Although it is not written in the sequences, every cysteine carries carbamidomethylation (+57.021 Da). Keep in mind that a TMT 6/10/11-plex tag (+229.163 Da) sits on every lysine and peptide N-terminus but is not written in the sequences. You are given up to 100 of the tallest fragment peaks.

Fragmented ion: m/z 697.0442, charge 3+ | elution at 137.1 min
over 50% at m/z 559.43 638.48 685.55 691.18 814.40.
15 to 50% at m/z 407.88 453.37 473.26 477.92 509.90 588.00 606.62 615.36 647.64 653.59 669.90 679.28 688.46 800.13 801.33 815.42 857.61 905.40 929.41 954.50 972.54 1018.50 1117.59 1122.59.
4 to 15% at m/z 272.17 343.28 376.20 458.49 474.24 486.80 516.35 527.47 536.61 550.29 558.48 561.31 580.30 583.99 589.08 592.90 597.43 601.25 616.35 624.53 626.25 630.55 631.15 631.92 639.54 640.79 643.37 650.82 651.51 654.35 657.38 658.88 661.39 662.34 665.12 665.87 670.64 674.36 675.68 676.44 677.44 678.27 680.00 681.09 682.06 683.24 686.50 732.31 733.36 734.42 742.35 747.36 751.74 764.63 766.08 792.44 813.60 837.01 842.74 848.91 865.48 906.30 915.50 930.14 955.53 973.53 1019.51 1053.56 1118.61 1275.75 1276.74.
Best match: ATEM(+15.99)GGILVGTPEDPK
How sure: near certain, 99%
Monoisotopic mass: 2088.1179 Da
Precursor error: -3.4 ppm
Bond coverage: 9 of 15
Protein: Bifunctional epoxide hydrolase 2 (Ephx2, P80299)
Location: 421-436
Organism: Rattus norvegicus
Measured neutral mass: 2088.111 Da
Fragment matches: 376.20 y1; 407.88 y5 2+; 473.26 y2; 474.24 y2 isotope; 486.80 y7 2+; 509.90 b8 2+; 550.29 b9-H2O 2+; 559.43 b9 2+; 583.99 y9-H2O 2+; 588.00 b10 2+; 592.90 y9 2+; 638.48 b11 2+; 678.27 b4; 691.18 precursor-H2O 3+; 742.35 b13-H2O 2+; 792.44 b6; 800.13 b14-H2O 2+; 814.40 y5; 815.42 y5 isotope; 857.61 b15 2+; 905.40 b7; 906.30 b7 isotope; 915.50 y6; 954.50 y7-H2O; 955.53 y7-H2O isotope; 972.54 y7; 973.53 y7 isotope; 1018.50 b8; 1019.51 b8 isotope; 1053.56 y8-H2O; 1117.59 b9; 1118.61 b9 isotope; 1275.75 b11; 1276.74 b11 isotope

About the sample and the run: The biological material was derived from Rattus norvegicus. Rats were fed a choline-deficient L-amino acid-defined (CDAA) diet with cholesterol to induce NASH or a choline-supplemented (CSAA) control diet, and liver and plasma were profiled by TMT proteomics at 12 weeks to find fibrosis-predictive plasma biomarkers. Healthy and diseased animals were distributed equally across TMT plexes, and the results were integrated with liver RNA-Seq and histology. Sample conditions: strain: Han Wistar (RjHan:WI); time: 12 weeks on diet; diet: CDAA and CSAA animals mixed in one TMT plex. Protease used: trypsin. The spectra come from Orbitrap Fusion Lumos, and fragmentation was by CID. Fragment m/z values are accurate only to about 0.5.